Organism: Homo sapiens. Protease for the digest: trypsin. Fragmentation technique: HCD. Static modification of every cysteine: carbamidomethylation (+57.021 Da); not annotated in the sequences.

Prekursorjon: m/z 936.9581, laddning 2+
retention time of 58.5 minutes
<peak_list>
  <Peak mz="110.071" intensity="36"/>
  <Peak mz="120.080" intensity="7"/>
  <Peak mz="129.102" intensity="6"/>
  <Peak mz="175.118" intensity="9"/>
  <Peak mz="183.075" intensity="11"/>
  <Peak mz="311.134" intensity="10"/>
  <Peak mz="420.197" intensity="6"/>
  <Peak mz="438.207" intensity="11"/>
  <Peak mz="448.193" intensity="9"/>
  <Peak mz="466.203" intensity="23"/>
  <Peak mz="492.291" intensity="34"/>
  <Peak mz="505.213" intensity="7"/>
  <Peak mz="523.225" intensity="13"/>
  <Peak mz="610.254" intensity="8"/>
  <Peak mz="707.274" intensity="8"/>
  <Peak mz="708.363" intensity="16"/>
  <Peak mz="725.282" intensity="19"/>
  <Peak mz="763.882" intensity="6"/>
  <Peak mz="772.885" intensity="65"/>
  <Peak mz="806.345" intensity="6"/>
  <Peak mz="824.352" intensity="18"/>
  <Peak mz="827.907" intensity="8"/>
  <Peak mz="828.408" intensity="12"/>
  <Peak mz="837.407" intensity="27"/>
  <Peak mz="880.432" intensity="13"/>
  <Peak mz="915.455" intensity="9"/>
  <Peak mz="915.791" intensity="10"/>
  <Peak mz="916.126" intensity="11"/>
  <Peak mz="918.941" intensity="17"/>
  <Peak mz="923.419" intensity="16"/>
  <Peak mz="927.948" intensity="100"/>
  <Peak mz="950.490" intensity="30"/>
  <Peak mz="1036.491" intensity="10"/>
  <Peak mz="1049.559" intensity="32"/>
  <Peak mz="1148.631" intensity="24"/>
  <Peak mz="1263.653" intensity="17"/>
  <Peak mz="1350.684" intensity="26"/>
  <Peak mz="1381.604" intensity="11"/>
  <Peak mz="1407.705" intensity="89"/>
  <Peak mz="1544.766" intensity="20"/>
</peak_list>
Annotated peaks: [(175.118, "y1"), (492.291, "y4"), (708.363, "y6"), (837.407, "y7"), (950.490, "y8"), (1049.559, "y9"), (1148.631, "y10"), (1263.653, "y11"), (1350.684, "y12"), (1407.705, "y13"), (1544.766, "y14"), (772.885, "y14++"), (880.432, "y16++"), (466.203, "b4"), (523.225, "b5"), (610.254, "b6"), (725.282, "b7"), (824.352, "b8"), (923.419, "b9"), (763.882, "y14-H2O++"), (827.907, "y15-H2O++"), (828.408, "y15-NH3++"), (183.075, "b2-H2O"), (311.134, "b3-H2O"), (448.193, "b4-H2O"), (505.213, "b5-H2O"), (707.274, "b7-H2O"), (806.345, "b8-H2O"), (438.207, "a4"), (927.948, "p-H2O++"), (110.071, "imm. H"), (120.080, "imm. F")]
Ranking:
1. [Acetyl]-ASQHGSDVVIETDFGLR, 0.99
Modifications: acetylation on the N-terminus
Chemical formula: C80H125N23O29
Calculated monoisotopic mass: 1871.9014 Da
Intensity explained: 90%
Bonds covered: 12 of 16
Protein: IgGFc-binding protein (FCGBP, Q9Y6R7)
Protein's organism: Homo sapiens
Measured neutral mass: 1871.902 Da
Residues the ladder does not order: S2-Q3, T12-D13, F14-L16